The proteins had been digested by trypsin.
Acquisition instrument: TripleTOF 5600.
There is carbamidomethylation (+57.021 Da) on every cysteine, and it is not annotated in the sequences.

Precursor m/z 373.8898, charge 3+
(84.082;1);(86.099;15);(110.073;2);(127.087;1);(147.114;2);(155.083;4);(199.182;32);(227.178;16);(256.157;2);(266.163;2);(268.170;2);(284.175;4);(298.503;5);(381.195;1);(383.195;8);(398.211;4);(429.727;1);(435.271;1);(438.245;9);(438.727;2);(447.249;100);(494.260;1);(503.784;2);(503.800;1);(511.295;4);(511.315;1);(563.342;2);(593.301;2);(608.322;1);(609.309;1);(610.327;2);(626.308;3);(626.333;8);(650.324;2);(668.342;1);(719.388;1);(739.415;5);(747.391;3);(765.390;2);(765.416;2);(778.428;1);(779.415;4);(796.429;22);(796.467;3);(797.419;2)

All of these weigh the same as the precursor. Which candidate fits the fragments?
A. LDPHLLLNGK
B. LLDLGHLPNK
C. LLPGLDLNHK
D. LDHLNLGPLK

Answer: C

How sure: near certain
Interpreted peaks:
* 84.082 = immonium K-NH3
* 86.099 = immonium L/I
* 110.073 = immonium H
* 127.087 = internal PG-CO
* 147.114 = y1
* 155.083 = internal PG
* 199.182 = a2
* 227.178 = b2
* 256.157 = y4^2+
* 266.163 = y2-H2O
* 268.170 = internal LPG
* 284.175 = y2
* 298.503 = y8^3+
* 381.195 = y3-NH3
* 383.195 = internal PGLD
* 398.211 = y3
* 438.245 = y8-H2O^2+
* 438.727 = y8-NH3^2+
* 447.249 = y8^2+
* 503.784 = y9^2+
* 511.295 = y4
* 608.322 = y5-H2O
* 609.309 = y5-NH3
* 610.327 = internal PGLDLN
* 626.333 = y5
* 739.415 = y6
* 778.428 = y7-H2O
* 779.415 = y7-NH3
* 796.429 = y7